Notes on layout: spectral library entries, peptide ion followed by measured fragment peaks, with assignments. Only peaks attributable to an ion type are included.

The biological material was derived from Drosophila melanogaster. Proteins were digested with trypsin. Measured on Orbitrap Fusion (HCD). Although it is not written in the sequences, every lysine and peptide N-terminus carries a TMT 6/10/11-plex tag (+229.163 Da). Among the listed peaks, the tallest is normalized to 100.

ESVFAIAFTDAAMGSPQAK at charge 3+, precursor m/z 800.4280
120.0806 42 Imm-F
191.1175 8 internal FA-28
217.0817 7 internal TD
219.1125 7 internal FA
226.1182 6 internal PQ
230.1696 58 cleaved tag
231.1125 8 internal FT-18
249.1230 6 internal FT
288.1190 3 internal TDA
331.2173 3 a1
336.7144 13 y4^2+
346.1388 9 internal FTD-18
359.2117 3 b1
364.1494 8 internal FTD
376.2747 59 y1
435.1865 6 internal AFTD
447.3117 35 y2
545.3112 17 b3
558.3436 3 y3-17
575.3709 9 y3
672.4225 75 y4
692.3793 35 b4
735.4225 7 a5
759.4541 17 y5
763.4169 100 b5
798.4642 6 y6-18
816.4759 45 y6
848.5002 5 a6
876.5013 58 b6
947.5397 52 b7
1018.5519 7 y8
1066.6143 3 a8
1094.6033 15 b8
1363.7056 3 b11-18
Confidence in the match: 0.99

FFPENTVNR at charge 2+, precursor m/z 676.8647
175.1189 21 y1
230.1699 100 cleaved tag
272.1349 11 y2-17
341.1449 11 internal PEN
349.2432 20 a1
377.2381 40 b1
442.1926 6 internal PENT
496.3115 13 a2
524.3065 39 b2
603.3205 17 y5
750.4019 19 b4
812.3880 5 y7-17
829.4160 36 y7
864.4454 15 b5
965.4921 10 b6
976.4843 22 y8
Confidence in the match: 0.90

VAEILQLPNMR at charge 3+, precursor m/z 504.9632
158.0924 2 y1-17
175.1189 9 y1
184.1080 1 internal PN-28
212.1029 10 internal PN
214.1549 3 internal LQ-28
218.0956 2 internal NM-28
230.1700 5 cleaved tag
242.1497 5 internal LQ
246.0904 2 internal NM
259.1310 6 y4^2+
289.1327 3 y2-17
301.2434 4 a1
306.1591 4 y2
329.2383 10 b1
343.1431 4 internal PNM
372.2803 2 a2
400.2753 14 b2
403.1754 5 y3-17
420.2020 7 y3
500.2283 14 y4-17
501.3230 11 a3
517.2547 71 y4
529.3177 100 b3
613.3120 2 y5-17
614.4071 11 a4
624.3915 2 b4-18
630.3389 24 y5
642.4019 74 b4
727.4913 2 a5
741.3699 10 y6-17
755.4861 24 b5
758.3973 24 y6
855.5497 2 a6
871.4816 4 y7
883.5448 10 b6
Confidence in the match: 0.99

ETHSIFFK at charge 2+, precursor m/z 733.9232
225.0979 5 internal HS
230.1698 100 cleaved tag
239.1135 10 internal TH
308.1347 4 internal THS-18
326.1452 5 internal THS
331.2172 26 a1
342.6785 4 b4^2+
359.2120 53 b1
376.2749 52 y1
432.2646 15 a2
442.2490 6 b2-18
460.2596 43 b2
504.2967 4 y6^2+
523.3432 47 y2
569.3235 21 a3
579.3077 5 b3-18
597.3184 37 b3
656.3558 15 a4
666.3399 17 b4-18
670.4116 71 y3
684.3503 63 b4
724.9180 15 precursor-18^2+
769.4393 15 a5
779.4238 18 b5-18
783.4955 33 y4
797.4343 33 b5
852.5172 4 y5-18
870.5273 57 y5
916.5081 9 a6
944.5026 29 b6
1007.5862 21 y6
1063.5754 6 a7
1091.5703 12 b7
1108.6346 17 y7
Confidence in the match: 0.99

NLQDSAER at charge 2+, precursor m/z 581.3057
158.0927 12 y1-17
159.0766 3 internal SA
175.1192 74 y1
201.0873 4 internal AE
230.1705 36 cleaved tag
244.0930 3 internal QD
287.1353 12 y2-17
288.1193 2 internal SAE
304.1618 4 y2
316.2186 10 a1
344.2135 40 b1
357.1773 2 internal LQD
358.1724 5 y3-17
375.1992 5 y3
429.3031 12 a2
444.2217 4 y4-18
445.2051 4 y4-17
457.2982 26 b2
462.2314 100 y4
557.3623 4 a3
560.2324 4 y5-17
572.3036 7 precursor-18^2+
572.7963 15 precursor-17^2+
577.2597 9 y5
585.3564 20 b3
683.3580 6 b4-17
688.2901 3 y6-17
700.3848 69 b4
705.3182 9 y6
759.4223 3 a5
769.4066 7 b5-18
787.4175 23 b5
818.4031 12 y7
830.4598 7 a6
840.4440 3 b6-18
858.4548 15 b6
959.5036 4 a7
987.4973 8 b7
Confidence in the match: 0.99

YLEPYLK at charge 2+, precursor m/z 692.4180
136.0756 3 Imm-Y
230.1699 82 cleaved tag
233.1281 4 internal PY-28
243.1337 2 internal LE
261.1231 6 internal PY
365.2382 26 a1
374.2071 3 internal PYL
376.2753 39 y1
393.2331 59 b1
478.3224 11 a2
489.3595 24 y2
503.2500 1 internal LEPY
506.3173 38 b2
607.3653 20 a3
635.3600 72 b3
652.4231 10 y3
683.4130 3 precursor-18^2+
731.4649 1 y4-18
732.4131 6 b4
749.4758 100 y4
860.5083 9 y5-18
867.4817 7 a5
878.5186 15 y5
895.4765 13 b5
980.5659 4 a6
991.6028 15 y6
1008.5605 7 b6
Confidence in the match: 0.99